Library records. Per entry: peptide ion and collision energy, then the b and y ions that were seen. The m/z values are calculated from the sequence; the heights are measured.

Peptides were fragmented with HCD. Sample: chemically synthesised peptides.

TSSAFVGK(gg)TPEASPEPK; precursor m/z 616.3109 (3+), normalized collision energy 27
	147.11 0.01 "y1"
	189.09 0.24 "b2"
	244.17 0.22 "y2"
	276.12 0.03 "b3"
	347.16 0.05 "b4"
	427.72 0.45 "y8^2+"
	470.26 0.14 "y4"
	478.24 0.09 "y9^2+"
	494.22 0.07 "b5"
	557.29 0.14 "y5"
	593.29 0.06 "b6"
	599.31 0.08 "y10^2+"
	610.30 0.08 "b11^2+"
	627.82 0.24 "y11^2+"
	628.33 0.29 "y6"
	677.35 0.19 "y12^2+"
	750.89 0.21 "y13^2+"
	757.37 0.13 "y7"
	786.41 0.09 "y14^2+"
	829.92 0.19 "y15^2+"
	854.43 1.00 "y8"
	873.44 0.05 "y16^2+"
	892.45 0.04 "b8"
	955.47 0.33 "y9"
	993.50 0.06 "b9"
	1197.61 0.03 "y10"
	1254.63 0.13 "y11"
	1353.70 0.02 "y12"

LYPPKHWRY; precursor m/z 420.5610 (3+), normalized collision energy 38
	182.08 0.02 "y1"
	277.15 0.04 "b2"
	331.16 0.29 "y4^2+"
	338.18 0.08 "y2"
	395.21 0.11 "y5^2+"
	443.74 0.40 "y6^2+"
	492.26 0.30 "y7^2+"
	524.26 0.44 "y3"
	661.32 1.00 "y4"
	789.42 0.42 "y5"
	886.47 0.99 "y6"
	983.52 0.03 "y7"

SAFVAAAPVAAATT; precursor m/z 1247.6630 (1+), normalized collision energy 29
	306.14 0.18 "b3"
	476.25 0.14 "b5"
	547.29 0.55 "b6"
	618.32 0.52 "b7"
	630.35 1.00 "y7"
	701.38 0.13 "y8"
	715.38 0.20 "b8"
	814.45 0.20 "b9"
	885.48 0.19 "b10"
	956.52 0.22 "b11"

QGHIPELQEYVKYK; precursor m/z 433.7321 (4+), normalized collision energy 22
	147.11 0.05 "y1"
	218.62 0.03 "b4^2+"
	267.15 0.01 "b5^2+"
	269.17 0.02 "y4^2+"
	277.15 0.01 "y6^3+"
	310.18 0.07 "y2"
	319.84 0.02 "y7^3+"
	323.15 0.36 "b3"
	331.67 0.03 "b6^2+"
	350.71 0.08 "y5^2+"
	357.53 0.06 "y8^3+"
	388.21 0.03 "b7^2+"
	415.23 0.10 "y6^2+"
	432.90 1.00 "y10^3+"
	436.23 0.12 "b4"
	438.27 0.09 "y3"
	452.24 0.04 "b8^2+"
	470.59 0.03 "y11^3+"
	479.26 0.41 "y7^2+"
	516.76 0.06 "b9^2+"
	529.27 0.02 "b13^3+"
	535.29 0.16 "y13^3+"
	535.80 0.45 "y8^2+"
	537.34 0.13 "y4"
	600.32 0.11 "y9^2+"
	648.85 0.65 "y10^2+"
	662.33 0.03 "b6"
	700.40 0.11 "y5"
	705.39 0.03 "y11^2+"
	775.41 0.02 "b7"
	829.45 0.12 "y6"
	957.50 0.03 "y7"

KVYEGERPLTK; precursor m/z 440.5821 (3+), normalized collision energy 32
	147.11 0.55 "y1"
	228.17 0.12 "b2"
	248.16 0.35 "y2"
	307.70 0.03 "y5^2+"
	391.23 0.05 "b3"
	400.73 0.20 "y7^2+"
	431.72 0.10 "b7^2+"
	458.30 0.18 "y4"
	465.26 0.23 "y8^2+"
	480.25 0.05 "b8^2+"
	520.28 0.03 "b4"
	536.79 0.10 "b9^2+"
	546.79 1.00 "y9^2+"
	587.32 0.10 "b10^2+"
	596.32 0.68 "y10^2+"
	614.40 0.10 "y5"
	743.44 0.05 "y6"
	800.46 0.78 "y7"
	929.51 0.68 "y8"
	1092.57 0.20 "y9"

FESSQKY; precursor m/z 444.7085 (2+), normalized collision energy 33
	182.08 0.38 "y1"
	277.12 0.61 "b2"
	310.18 0.96 "y2"
	364.15 0.05 "b3"
	438.23 0.11 "y3"
	525.27 0.16 "y4"
	612.30 1.00 "y5"
	741.34 0.39 "y6"

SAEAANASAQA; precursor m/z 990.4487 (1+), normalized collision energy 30
	159.08 0.20 "b2"
	218.11 0.21 "y2"
	288.12 0.35 "b3"
	289.15 0.16 "y3"
	359.16 0.51 "b4"
	430.19 0.55 "b5"
	544.24 0.42 "b6"
	561.26 0.09 "y6"
	615.27 1.00 "b7"
	632.30 0.11 "y7"
	702.31 0.24 "b8"
	773.34 0.26 "b9"

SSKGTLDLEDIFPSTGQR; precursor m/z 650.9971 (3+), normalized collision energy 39
	175.12 0.15 "y1"
	303.17 0.02 "b3"
	323.17 0.17 "y6^2+"
	345.18 0.02 "b7^2+"
	360.19 0.06 "b4"
	396.70 0.01 "y7^2+"
	461.25 0.12 "y4"
	548.28 0.27 "y5"
	574.32 0.06 "b6"
	645.33 1.00 "y6"
	689.35 0.18 "b7"
	792.40 0.25 "y7"
	802.43 0.07 "b8"
	905.48 0.05 "y8"
	931.47 0.03 "b9"
	932.48 0.02 "y17^2+"
	1020.51 0.04 "y9"
	1046.50 0.20 "b10"
	1159.58 0.02 "b11"

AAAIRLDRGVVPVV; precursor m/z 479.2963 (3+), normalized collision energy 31
	118.09 0.16 "y1"
	143.08 0.01 "b2"
	314.21 0.01 "y3"
	434.26 0.01 "b8^2+"
	462.77 0.01 "b9^2+"
	512.31 0.17 "b10^2+"
	561.84 1.00 "b11^2+"
	610.37 0.15 "b12^2+"
	647.40 0.06 "y12^2+"
	659.90 0.32 "b13^2+"
	682.92 0.02 "y13^2+"
	711.41 0.02 "b7"

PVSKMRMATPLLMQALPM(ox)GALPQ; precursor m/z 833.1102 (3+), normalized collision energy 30
	147.08 0.17 "y1"
	197.13 0.02 "b2"
	244.13 1.00 "y2"
	357.21 0.04 "y3"
	606.83 0.02 "b11^2+"
	663.38 0.04 "b12^2+"
	728.90 0.03 "b13^2+"
	729.36 0.04 "y7"
	792.92 0.06 "b14^2+"
	828.44 0.16 "b15^2+"
	884.99 0.12 "b16^2+"
	901.47 0.02 "b8"
	913.48 0.02 "y9"
	1002.52 0.03 "b9"
	1035.54 0.01 "b19^2+"
	1071.06 0.05 "b20^2+"
	1127.60 0.04 "b21^2+"
	1325.74 0.02 "b12"
	1456.78 0.01 "b13"
	1768.96 0.04 "b16"

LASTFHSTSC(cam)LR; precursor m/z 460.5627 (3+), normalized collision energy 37
	175.12 0.22 "y1"
	185.13 0.13 "b2"
	288.20 0.05 "y2"
	430.71 0.33 "y7^2+"
	448.23 0.03 "y3"
	504.24 0.05 "y8^2+"
	535.27 0.12 "y4"
	554.76 0.02 "y9^2+"
	598.28 0.05 "y10^2+"
	603.28 0.01 "b11^2+"
	633.80 0.03 "y11^2+"
	636.31 0.31 "y5"
	723.35 1.00 "y6"
	860.40 0.37 "y7"
	1007.47 0.08 "y8"
	1108.52 0.02 "y9"